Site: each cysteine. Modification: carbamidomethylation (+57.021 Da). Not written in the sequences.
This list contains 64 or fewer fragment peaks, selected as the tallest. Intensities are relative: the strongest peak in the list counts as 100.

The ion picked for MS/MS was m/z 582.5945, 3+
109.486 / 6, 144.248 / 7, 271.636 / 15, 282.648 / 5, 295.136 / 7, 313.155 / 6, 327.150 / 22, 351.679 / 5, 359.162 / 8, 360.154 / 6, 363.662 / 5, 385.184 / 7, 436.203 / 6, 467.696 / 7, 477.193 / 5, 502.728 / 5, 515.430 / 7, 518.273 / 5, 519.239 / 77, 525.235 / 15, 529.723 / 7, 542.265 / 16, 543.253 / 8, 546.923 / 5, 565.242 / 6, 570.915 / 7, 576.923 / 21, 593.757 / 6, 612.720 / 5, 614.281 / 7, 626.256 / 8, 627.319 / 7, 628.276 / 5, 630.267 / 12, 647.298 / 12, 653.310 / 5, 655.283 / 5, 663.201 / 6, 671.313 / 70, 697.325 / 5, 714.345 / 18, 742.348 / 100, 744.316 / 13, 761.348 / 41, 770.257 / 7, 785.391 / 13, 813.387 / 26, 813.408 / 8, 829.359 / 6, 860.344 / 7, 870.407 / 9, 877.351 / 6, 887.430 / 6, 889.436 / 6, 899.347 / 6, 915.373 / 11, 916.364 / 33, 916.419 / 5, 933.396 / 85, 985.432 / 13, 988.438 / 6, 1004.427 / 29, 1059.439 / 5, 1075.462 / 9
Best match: DSRPSQAAGDNQGDEAK (99%)
Formula: C67H108N24O31
Error: +0.3 ppm
Intensity explained: 71%
Backbone bonds with an ion: 9 of 16
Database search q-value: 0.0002
Source protein: Thyroid hormone receptor-associated protein 3 (THRAP3, Q9Y2W1)
Location: 186-202
Species: Homo sapiens
Order not shown by the fragments: D1-R3, P4-S5, G13-K17
Peaks accounted for:
mz,ion
327.150,b6-H2O 2+
359.162,b3
519.239,y5
525.235,b5-H2O
529.723,y11-NH3 2+
543.253,b5
576.923,prec-NH3 3+
593.757,y12-NH3 2+
614.281,b12 2+
630.267,y6-NH3
647.298,y6
653.310,b6-H2O
671.313,b6
742.348,b7
744.316,y7-NH3
761.348,y7
785.391,a8
813.387,b8
870.407,b9
915.373,y9-H2O
916.364,y9-NH3
933.396,y9
985.432,b10
1004.427,y10
1075.462,y11

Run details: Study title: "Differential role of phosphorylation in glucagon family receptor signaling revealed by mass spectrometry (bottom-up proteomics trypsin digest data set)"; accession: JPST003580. Material from Homo sapiens was analysed. Digestion of the proteins employed trypsin.